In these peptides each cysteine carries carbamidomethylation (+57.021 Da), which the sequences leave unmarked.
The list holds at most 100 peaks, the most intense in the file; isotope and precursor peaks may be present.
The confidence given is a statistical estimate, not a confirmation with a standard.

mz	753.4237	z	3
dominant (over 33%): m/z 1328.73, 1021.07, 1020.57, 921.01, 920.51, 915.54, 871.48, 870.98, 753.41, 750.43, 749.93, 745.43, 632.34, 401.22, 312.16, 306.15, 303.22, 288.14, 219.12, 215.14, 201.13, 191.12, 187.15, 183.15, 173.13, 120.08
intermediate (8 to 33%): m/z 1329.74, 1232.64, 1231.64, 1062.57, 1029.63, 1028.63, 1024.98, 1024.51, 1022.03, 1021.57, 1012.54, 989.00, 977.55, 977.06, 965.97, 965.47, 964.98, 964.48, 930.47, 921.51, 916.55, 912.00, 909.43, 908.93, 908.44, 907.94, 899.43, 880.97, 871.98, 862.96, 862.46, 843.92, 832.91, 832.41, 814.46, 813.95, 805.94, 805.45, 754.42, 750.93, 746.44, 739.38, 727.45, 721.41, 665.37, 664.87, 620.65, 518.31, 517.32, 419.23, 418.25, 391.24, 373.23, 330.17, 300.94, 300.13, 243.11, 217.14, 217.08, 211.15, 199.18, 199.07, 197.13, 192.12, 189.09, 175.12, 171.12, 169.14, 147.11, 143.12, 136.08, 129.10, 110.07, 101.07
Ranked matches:
* AFSLVNQGIGNELGIIDVDKR - 0.99
Mods: none | Elemental formula: C99H164N28O32 | Calculated mass: 2257.2066 Da | Precursor error: +18.9 ppm | Neutral mass: 2257.249 Da | Cleavage: one end was not made by the enzyme
Assignments:
- immonium Q, 101.07
- immonium F, 120.08
- int GI-CO, 143.12
- int GI, 171.12
- int SL-CO, 173.13
- y1, 175.12
- a2, 191.12
- a2 isotope, 192.12
- int SL, 201.13
- b2, 219.12
- int NQ, 243.11
- b3-H2O, 288.14
- int NQG, 300.13
- y2, 303.22
- b3, 306.15
- a4, 391.24
- b4-H2O, 401.22
- y3, 418.25
- b4, 419.23
- y4, 517.32
- b5, 518.31
- b6, 632.34
- y12 2+, 664.87
- y12 2+ isotope, 665.37
- y13 2+, 721.41
- y6, 745.43
- y6 isotope, 746.44
- y14 2+, 749.93
- y14 2+ isotope, 750.43
- y14 2+ 2nd isotope, 750.93
- y15-NH3 2+, 805.45
- y15-NH3 2+ isotope, 805.94
- y15 2+, 813.95
- y15 2+ isotope, 814.46
- y16-NH3 2+, 862.46
- y16-NH3 2+ isotope, 862.96
- y16 2+, 870.98
- y16 2+ isotope, 871.48
- y16 2+ 2nd isotope, 871.98
- y17-NH3 2+, 912.00
- y8, 915.54
- y8 isotope, 916.55
- y17 2+, 920.51
- y17 2+ isotope, 921.01
- y17 2+ 2nd isotope, 921.51
- y18 2+, 977.06
- y19 2+, 1020.57
- y19 2+ isotope, 1021.07
- y19 2+ 2nd isotope, 1021.57
- y9, 1028.63
- y12, 1328.73
- y12 isotope, 1329.74

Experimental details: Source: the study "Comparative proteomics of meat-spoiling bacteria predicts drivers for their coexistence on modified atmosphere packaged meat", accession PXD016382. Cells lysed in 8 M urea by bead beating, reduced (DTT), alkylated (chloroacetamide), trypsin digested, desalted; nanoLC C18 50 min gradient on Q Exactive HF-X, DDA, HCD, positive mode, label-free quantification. The sample: material: bacterial cells; medium: meat simulation medium; time: exponential growth phase. Protein cleavage by trypsin. The fragmentation method was HCD, and the measurements were made on Q Exactive HF-X.